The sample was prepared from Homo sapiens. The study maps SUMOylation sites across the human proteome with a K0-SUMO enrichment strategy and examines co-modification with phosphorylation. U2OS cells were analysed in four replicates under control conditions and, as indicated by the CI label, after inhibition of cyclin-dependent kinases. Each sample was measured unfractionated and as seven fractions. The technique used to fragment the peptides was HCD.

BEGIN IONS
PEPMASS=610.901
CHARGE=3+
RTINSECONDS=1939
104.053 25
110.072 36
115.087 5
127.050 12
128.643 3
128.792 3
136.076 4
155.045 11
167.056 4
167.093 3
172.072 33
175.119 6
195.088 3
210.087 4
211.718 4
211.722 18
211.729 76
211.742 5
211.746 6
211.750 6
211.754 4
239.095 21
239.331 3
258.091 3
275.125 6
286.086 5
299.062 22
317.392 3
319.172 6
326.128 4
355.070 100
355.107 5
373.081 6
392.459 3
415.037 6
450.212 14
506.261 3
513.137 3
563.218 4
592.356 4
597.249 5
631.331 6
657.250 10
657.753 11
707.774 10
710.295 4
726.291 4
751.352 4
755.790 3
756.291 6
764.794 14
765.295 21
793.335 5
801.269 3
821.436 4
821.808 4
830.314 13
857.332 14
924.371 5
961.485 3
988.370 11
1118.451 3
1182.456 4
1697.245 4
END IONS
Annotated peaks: {"y1+": 175.12, "y3+": 319.17, "y4+": 450.21, "y5+": 597.25, "y6+": 726.29, "y7+": 857.33, "y8+": 988.37, "y9++": 563.22, "y10+": 1182.46, "y11++": 657.25, "y12++": 707.77, "y13++": 764.79, "y14++": 830.31, "b2+": 172.07, "y7-CH4SO+": 793.34, "y8-CH4SO+": 924.37, "y10-CH4SO+": 1118.45, "y13-H2O++": 755.79, "y14-NH3++": 821.81, "b2-NH3+": 155.05, "b3-NH3+": 286.09, "internal MGH": 326.13, "immonium M": 104.05, "immonium H": 110.07, "y11++ iso1": 657.75, "y13++ iso1": 765.30}
Best hit: GNMNTMGHMMEM[+15.9949]MGSR (strong)
Mods: oxidation on M12
Molecular formula: C68H115N23O24S6
Protein match: Cyclic AMP-responsive element-binding protein 5 (CREB5, Q02930)
Protein positions: 250-265
Organism: Homo sapiens